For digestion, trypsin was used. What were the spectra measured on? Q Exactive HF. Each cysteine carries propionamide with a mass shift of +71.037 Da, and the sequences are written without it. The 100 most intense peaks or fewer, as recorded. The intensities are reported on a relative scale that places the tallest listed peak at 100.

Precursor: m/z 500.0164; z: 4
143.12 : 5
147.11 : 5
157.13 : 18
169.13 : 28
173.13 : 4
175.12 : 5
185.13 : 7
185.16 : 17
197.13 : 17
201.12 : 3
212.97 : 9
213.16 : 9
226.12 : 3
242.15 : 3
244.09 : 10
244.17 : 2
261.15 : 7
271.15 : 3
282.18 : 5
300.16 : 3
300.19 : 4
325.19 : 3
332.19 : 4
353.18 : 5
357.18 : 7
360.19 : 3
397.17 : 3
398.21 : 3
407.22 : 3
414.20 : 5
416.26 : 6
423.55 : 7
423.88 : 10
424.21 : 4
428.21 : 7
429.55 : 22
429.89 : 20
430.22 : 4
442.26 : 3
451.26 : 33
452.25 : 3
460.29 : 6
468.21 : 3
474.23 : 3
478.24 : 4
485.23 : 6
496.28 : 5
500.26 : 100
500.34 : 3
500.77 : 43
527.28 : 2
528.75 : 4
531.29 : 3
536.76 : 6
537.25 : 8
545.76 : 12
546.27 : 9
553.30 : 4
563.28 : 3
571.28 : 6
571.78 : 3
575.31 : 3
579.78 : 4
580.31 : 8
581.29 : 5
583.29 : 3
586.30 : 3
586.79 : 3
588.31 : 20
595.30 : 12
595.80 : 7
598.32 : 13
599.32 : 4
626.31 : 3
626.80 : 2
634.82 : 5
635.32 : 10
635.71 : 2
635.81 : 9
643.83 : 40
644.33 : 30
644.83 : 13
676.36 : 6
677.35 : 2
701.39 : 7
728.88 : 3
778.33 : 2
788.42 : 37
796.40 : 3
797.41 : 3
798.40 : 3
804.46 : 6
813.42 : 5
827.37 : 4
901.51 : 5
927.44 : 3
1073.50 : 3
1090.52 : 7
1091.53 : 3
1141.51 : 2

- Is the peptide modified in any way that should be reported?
  The answer is no.

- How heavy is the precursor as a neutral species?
  The m/z less the proton mass (1.00728), all multiplied by 4, is 1996.036 Da.

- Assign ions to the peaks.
  147.11: y(1) +K
261.15: y(2) +N
332.19: y(3) +A
460.29: y(4) +K
575.31: y(5) +D
676.36: y(6) +T
813.42: y(7) +H
407.22: y(7)++
1090.52: y(9) +YN
545.76: y(9)++
595.30: y(10)++ +V
643.83: y(11)++ +P
429.55: y(11)+++
728.88: y(13)++ +GI
185.13: b(2) +AL
300.16: b(3) +D
428.21: b(4) +Q
598.32: b(6) +LG
796.40: y(7)-NH3
398.21: y(7)-H2O++
1073.50: y(9)-NH3
536.76: y(9)-H2O++
537.25: y(9)-NH3++
586.30: y(10)-H2O++
586.79: y(10)-NH3++
634.82: y(11)-H2O++
635.32: y(11)-NH3++
580.31: b(6)-H2O
581.29: b(6)-NH3
157.13: a(2)
357.18: internal-LDQ
360.19: internal-PVY
414.20: internal-DQLG
429.89: y(11)+++ iso1
430.22: y(11)+++ iso2
546.27: y(9)++ iso1
595.80: y(10)++ iso1
599.32: b(6) iso1
644.33: y(11)++ iso1
644.83: y(11)++ iso2
797.41: y(7)-NH3 iso1
1091.53: y(9) iso1

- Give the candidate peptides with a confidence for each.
  ALDQLGIPVYNHTDKANK (0.99)
Likely also present: VLSIGDGIAR/2 at m/z 500.79, with y(1) 175.12, b(2) 213.16, b(3) 300.19, y(4) 416.26, y(5) 531.29, y(6) 588.31, y(7) 701.39, y(8) 788.42, y(9) 901.51